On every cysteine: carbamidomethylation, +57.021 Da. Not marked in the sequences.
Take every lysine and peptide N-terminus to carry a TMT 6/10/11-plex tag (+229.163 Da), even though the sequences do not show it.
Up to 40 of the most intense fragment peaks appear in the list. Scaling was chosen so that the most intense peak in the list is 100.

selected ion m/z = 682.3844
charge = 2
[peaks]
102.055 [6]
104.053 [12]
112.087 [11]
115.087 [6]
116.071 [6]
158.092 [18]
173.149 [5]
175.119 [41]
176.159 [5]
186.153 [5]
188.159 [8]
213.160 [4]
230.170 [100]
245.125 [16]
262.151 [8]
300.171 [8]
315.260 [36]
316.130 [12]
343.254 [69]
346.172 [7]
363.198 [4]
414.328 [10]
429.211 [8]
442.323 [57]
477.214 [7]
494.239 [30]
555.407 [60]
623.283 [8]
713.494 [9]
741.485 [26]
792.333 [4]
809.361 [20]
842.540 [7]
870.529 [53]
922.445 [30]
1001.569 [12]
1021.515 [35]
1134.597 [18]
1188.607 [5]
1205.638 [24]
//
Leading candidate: LVLWEMTSR
Confidence: 0.99
PTMs: only the fixed ones; Chemical formula: C59[13C]4H103N14[15N]O16S; Precursor mass error: +0.7 ppm; Matched intensity: 90%; Backbone bonds with an ion: 8 of 8; Taxon: Homo sapiens; Termini: one end was not made by the enzyme
Marked peaks: y1+ 175.12, y2+ 262.15, y3+ 363.20, y4+ 494.24, y5+ 623.28, y6+ 809.36, y7+ 922.45, y8+ 1021.52, b1+ 343.25, b2+ 442.32, b3+ 555.41, b4+ 741.49, b5+ 870.53, b6+ 1001.57, y1-NH3+ 158.09, y2-NH3+ 245.13, y3-NH3+ 346.17, y4-NH3+ 477.21, y6-NH3+ 792.33, a1+ 315.26, a2+ 414.33, a4+ 713.49, a5+ 842.54, int VL 213.16, int LW 300.17, int WE 316.13, int LWE 429.21, Imm-E 102.06, Imm-M 104.05, Imm-R-NH3 112.09, cleaved tag 230.17

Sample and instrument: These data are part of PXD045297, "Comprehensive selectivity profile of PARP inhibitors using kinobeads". Organism: Homo sapiens. Conditions of this sample: material: lysate mix of HEK293, K-562, HepG2 cells and placenta; method: kinobeads pull-down, TMT labelled. Protein cleavage by trypsin.